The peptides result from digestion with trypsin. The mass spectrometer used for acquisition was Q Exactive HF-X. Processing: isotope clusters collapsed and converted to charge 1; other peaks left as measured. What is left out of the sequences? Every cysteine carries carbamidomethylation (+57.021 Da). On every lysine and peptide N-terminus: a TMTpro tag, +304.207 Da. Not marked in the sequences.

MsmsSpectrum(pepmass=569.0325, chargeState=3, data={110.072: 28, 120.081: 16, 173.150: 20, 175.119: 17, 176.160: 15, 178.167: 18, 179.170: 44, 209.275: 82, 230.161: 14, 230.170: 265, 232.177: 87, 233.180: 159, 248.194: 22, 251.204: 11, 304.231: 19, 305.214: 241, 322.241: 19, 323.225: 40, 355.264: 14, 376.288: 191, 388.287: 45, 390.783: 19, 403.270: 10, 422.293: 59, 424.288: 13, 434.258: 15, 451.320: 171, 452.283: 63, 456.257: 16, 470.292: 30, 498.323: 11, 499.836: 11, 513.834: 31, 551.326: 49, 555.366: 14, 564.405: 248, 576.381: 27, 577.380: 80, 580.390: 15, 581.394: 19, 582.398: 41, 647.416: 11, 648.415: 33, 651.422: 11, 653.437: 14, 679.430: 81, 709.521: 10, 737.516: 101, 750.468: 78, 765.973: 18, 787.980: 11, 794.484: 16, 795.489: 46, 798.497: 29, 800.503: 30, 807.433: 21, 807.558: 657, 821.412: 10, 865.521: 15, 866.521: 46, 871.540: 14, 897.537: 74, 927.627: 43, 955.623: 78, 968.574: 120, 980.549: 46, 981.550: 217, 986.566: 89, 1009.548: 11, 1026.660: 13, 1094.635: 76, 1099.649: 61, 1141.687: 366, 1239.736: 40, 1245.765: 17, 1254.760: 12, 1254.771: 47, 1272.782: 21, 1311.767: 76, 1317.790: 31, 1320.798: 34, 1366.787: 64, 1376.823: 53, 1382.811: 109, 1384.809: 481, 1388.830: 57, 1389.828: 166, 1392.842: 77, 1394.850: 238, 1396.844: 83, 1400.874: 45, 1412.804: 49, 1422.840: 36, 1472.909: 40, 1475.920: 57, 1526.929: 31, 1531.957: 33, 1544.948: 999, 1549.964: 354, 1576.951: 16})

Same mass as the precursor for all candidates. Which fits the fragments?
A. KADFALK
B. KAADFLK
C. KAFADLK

Selected: C, KAFADLK. b and y ions matched in the spectrum: 7 for A, 7 for B and 12 for C.

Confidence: very high, 99%
Fragment assignments: imm(F) (120.08), cleaved tag (305.21), y1 (451.32), b4²⁺ (513.83), y2 (564.41), y3 (679.43), a1 (709.52), b1 (737.52), y4 (750.47), y5 (897.54), a3 (927.63), b3 (955.62), y6 (968.57), b4 (1026.66), b5 (1141.69), b6 (1254.77)